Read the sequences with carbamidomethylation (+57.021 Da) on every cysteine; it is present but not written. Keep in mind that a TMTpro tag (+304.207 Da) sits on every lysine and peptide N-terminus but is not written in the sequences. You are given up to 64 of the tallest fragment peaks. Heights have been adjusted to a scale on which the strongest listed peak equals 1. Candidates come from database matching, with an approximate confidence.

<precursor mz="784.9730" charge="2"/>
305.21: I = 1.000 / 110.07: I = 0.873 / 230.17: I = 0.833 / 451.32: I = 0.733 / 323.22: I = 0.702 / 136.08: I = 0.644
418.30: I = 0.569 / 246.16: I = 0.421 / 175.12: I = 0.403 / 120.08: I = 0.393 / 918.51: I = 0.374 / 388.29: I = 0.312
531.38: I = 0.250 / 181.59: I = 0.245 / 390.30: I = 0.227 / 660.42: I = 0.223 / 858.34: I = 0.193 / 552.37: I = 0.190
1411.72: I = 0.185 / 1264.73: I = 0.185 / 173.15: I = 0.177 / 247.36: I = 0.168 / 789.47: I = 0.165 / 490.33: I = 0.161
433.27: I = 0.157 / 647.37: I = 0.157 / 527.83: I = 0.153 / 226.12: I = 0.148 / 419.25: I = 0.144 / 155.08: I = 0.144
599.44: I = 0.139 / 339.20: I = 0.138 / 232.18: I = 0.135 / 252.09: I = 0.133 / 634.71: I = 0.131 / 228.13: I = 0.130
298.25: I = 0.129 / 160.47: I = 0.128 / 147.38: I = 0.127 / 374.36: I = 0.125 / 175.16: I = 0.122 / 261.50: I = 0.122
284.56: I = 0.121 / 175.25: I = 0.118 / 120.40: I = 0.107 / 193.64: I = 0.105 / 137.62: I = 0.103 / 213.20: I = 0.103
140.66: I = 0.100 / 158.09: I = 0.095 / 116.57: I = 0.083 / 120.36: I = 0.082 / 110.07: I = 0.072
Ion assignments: 451.32 = y1 +K | 552.37 = y2 +T | 418.30 = b1 +L | 531.38 = b2 +L | 660.42 = b3 +E | 789.47 = b4 +E | 918.51 = b5 +E | 390.30 = a1 | 305.21 = whole tag
Likeliest peptide: LLEEEVTK
Reliability: secure, 99%
Modifications: only the fixed ones; Elemental formula: C58[13C]14H123N11[15N]4O22; Intensity explained: 28%; Backbone bonds with an ion: 7 of 7; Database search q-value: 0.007; Protein match: Golgb1 protein (Golgb1, B2RWW2); Protein positions: 1874-1881; Observed mass: 1567.931 Da

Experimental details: The sample originates from Mus musculus. Sample conditions: material: chondrocytes; extract: total protein (unenriched); fraction: 11. Digested with trypsin. The peptides were measured on Orbitrap Fusion Lumos.